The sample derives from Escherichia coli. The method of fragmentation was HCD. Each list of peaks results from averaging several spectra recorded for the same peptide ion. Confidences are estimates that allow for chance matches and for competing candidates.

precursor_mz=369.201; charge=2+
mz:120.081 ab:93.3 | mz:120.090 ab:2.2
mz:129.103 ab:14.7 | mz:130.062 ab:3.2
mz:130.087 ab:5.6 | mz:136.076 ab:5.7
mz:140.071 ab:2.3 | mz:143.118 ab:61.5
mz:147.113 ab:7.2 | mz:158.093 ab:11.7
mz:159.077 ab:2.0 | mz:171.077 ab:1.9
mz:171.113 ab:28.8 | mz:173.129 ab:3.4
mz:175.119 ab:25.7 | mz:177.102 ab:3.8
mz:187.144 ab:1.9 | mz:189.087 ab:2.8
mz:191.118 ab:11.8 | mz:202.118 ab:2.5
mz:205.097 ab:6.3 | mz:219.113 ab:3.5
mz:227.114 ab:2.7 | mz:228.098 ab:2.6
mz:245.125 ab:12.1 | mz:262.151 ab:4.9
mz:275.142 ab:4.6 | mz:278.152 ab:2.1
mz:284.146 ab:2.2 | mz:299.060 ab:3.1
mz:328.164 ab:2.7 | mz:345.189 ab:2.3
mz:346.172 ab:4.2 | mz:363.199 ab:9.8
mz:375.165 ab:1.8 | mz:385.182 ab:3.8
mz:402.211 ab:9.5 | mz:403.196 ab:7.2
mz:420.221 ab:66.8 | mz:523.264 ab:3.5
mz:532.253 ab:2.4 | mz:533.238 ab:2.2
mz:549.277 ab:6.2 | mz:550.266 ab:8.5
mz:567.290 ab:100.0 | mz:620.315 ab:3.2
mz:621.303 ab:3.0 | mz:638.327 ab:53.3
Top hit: VAFGTSR 0.99
Modifications: none | Formula: C32H52N10O10 | Matched intensity: 88% | Bond coverage: 6 of 6 | Protein match: Fe(3+) dicitrate-binding periplasmic protein FecB (fecB, P15028) | Protein positions: 177-183 | Organism: Escherichia coli | Residues the ladder does not order: none
Fragment assignments:
mz:120.081 ab:93.3 "imm. F" | mz:120.090 ab:2.2 "?"
mz:129.103 ab:14.7 "?" | mz:130.062 ab:3.2 "?"
mz:130.087 ab:5.6 "?" | mz:136.076 ab:5.7 "?"
mz:140.071 ab:2.3 "?" | mz:143.118 ab:61.5 "a2"
mz:147.113 ab:7.2 "?" | mz:158.093 ab:11.7 "y1-NH3"
mz:159.077 ab:2.0 "internal GT" | mz:171.077 ab:1.9 "internal TS-H2O"
mz:171.113 ab:28.8 "b2" | mz:173.129 ab:3.4 "?"
mz:175.119 ab:25.7 "y1" | mz:177.102 ab:3.8 "internal FG-CO"
mz:187.144 ab:1.9 "?" | mz:189.087 ab:2.8 "internal TS"
mz:191.118 ab:11.8 "internal AF-CO" | mz:202.118 ab:2.5 "?"
mz:205.097 ab:6.3 "internal FG" | mz:219.113 ab:3.5 "internal AF"
mz:227.114 ab:2.7 "?" | mz:228.098 ab:2.6 "?"
mz:245.125 ab:12.1 "y2-NH3" | mz:262.151 ab:4.9 "y2"
mz:275.142 ab:4.6 "y5-H2O++" | mz:278.152 ab:2.1 "?"
mz:284.146 ab:2.2 "y5++" | mz:299.060 ab:3.1 "?"
mz:328.164 ab:2.7 "?" | mz:345.189 ab:2.3 "y3-H2O"
mz:346.172 ab:4.2 "y3-NH3" | mz:363.199 ab:9.8 "y3"
mz:375.165 ab:1.8 "?" | mz:385.182 ab:3.8 "?"
mz:402.211 ab:9.5 "y4-H2O" | mz:403.196 ab:7.2 "y4-NH3"
mz:420.221 ab:66.8 "y4" | mz:523.264 ab:3.5 "?"
mz:532.253 ab:2.4 "?" | mz:533.238 ab:2.2 "?"
mz:549.277 ab:6.2 "y5-H2O" | mz:550.266 ab:8.5 "y5-NH3"
mz:567.290 ab:100.0 "y5" | mz:620.315 ab:3.2 "y6-H2O"
mz:621.303 ab:3.0 "y6-NH3" | mz:638.327 ab:53.3 "y6"